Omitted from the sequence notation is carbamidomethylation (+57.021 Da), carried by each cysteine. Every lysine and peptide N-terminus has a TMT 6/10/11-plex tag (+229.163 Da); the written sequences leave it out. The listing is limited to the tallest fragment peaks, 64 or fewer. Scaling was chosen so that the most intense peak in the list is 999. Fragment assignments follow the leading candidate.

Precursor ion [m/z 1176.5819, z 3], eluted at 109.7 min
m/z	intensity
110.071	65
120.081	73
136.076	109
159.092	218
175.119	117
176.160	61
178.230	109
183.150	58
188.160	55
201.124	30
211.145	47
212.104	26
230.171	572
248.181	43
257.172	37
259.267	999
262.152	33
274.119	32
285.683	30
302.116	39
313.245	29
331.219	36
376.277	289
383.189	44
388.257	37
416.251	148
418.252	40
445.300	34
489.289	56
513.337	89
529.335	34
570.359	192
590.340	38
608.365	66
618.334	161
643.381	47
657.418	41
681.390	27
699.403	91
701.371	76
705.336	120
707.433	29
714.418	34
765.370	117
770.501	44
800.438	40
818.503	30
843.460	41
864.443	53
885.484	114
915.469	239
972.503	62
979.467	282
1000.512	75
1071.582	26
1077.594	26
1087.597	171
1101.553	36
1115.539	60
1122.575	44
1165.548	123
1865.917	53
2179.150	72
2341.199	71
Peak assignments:
m/z 120.081: F immonium
m/z 159.092: W immonium
m/z 175.119: y1+
m/z 230.171: tag ion
m/z 388.257: a1+
m/z 416.251: b1+
m/z 529.335: b2+
m/z 643.381: b3+
m/z 705.336: y7+
m/z 714.418: b4+
m/z 843.460: b5+
m/z 972.503: b6+
m/z 1071.582: b7+
m/z 1087.597: y11+
First choice: WINAEEVTENNIAELTSGTDGIIVPGGFGDR and an aluminium ion in place of three protons (+23.958 Da), position not fixed by the fragments
Reliability: 0.40

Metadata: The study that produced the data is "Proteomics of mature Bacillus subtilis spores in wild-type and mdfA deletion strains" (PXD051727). Taxon: Bacillus subtilis PY79. Recorded for this sample: strain: PY79; material: mature spores; extract: high pH reversed-phase peptide fraction; fraction: 4. The proteins were cleaved with trypsin. The peptides were measured on Orbitrap Fusion.